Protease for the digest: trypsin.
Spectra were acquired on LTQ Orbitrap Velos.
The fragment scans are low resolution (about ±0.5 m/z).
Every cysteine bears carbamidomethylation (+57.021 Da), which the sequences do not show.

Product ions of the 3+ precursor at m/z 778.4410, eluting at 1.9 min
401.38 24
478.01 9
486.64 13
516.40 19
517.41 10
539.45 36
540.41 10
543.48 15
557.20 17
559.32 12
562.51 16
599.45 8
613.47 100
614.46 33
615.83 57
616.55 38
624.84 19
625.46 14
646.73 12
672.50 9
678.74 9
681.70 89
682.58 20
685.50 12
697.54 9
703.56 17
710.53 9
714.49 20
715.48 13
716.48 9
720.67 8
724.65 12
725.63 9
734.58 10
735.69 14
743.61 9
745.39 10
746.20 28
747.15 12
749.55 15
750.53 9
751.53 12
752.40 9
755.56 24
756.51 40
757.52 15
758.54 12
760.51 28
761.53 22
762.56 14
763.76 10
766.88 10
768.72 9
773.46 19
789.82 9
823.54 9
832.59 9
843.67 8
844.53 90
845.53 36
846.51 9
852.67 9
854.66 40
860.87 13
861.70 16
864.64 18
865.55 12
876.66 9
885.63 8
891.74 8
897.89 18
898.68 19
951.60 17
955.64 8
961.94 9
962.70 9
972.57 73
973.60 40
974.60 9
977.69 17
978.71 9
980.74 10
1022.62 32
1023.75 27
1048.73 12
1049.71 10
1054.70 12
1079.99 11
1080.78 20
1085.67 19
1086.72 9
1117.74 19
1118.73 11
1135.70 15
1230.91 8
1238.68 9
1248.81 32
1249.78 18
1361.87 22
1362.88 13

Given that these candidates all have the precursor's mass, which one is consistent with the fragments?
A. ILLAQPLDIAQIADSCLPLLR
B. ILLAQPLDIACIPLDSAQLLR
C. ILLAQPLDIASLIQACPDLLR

C, namely ILLAQPLDIASLIQACPDLLR.

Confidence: high, 99%
Ion assignments: 401.38 [y3]; 516.40 [y4]; 539.45 [b5]; 540.41 [b5 iso1]; 613.47 [y5]; 614.46 [y5 iso1]; 681.70 [b13^2]; 735.69 [y13^2]; 749.55 [b7]; 750.53 [b7 iso1]; 773.46 [y6]; 844.53 [y7]; 845.53 [y7 iso1]; 864.64 [b8]; 865.55 [b8 iso1]; 972.57 [y8]; 973.60 [y8 iso1]; 977.69 [b9]; 978.71 [b9 iso1]; 1048.73 [b10]; 1049.71 [b10 iso1]; 1085.67 [y9]; 1086.72 [y9 iso1]; 1117.74 [b11-H2O]; 1118.73 [b11-H2O iso1]; 1135.70 [b11]; 1248.81 [b12]; 1249.78 [b12 iso1]; 1361.87 [b13]; 1362.88 [b13 iso1]